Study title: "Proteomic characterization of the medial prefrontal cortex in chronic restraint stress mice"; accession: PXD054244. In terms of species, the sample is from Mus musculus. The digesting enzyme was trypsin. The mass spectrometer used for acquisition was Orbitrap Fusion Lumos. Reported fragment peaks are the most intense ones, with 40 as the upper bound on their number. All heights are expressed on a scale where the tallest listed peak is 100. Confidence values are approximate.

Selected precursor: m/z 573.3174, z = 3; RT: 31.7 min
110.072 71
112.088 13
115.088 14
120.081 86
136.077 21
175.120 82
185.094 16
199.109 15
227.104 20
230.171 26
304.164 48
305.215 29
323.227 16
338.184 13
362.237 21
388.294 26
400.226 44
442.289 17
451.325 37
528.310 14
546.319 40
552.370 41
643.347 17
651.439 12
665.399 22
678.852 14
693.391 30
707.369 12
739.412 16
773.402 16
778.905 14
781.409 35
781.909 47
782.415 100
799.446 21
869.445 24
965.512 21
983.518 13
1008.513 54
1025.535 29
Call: (+304.21)-GPSFPEPLREER
Estimated confidence: 90%
Other candidates: none
Mass error: +10.7 ppm; Cleavages seen: 6 of 11; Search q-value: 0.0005; From protein: Uroporphyrinogen decarboxylase (Urod, P70697); Residues: 105-116; Neutral mass: 1716.930 Da; Residues the ladder does not order: P2-S3, P5-E6, P7-E10
Peak annotations: 175.120 -> y1, 304.164 -> y2, 799.446 -> y6, 400.226 -> y6++, 1025.535 -> y8, 678.852 -> y11++, 362.237 -> b1, 546.319 -> b3, 693.391 -> b4, 782.415 -> y6-NH3, 1008.513 -> y8-NH3, 528.310 -> b3-H2O, 665.399 -> a4, 185.094 -> int PS, 199.109 -> int PE-CO, 227.104 -> int PE, 112.088 -> Imm-R-NH3, 120.081 -> Imm-F, 305.215 -> tag ion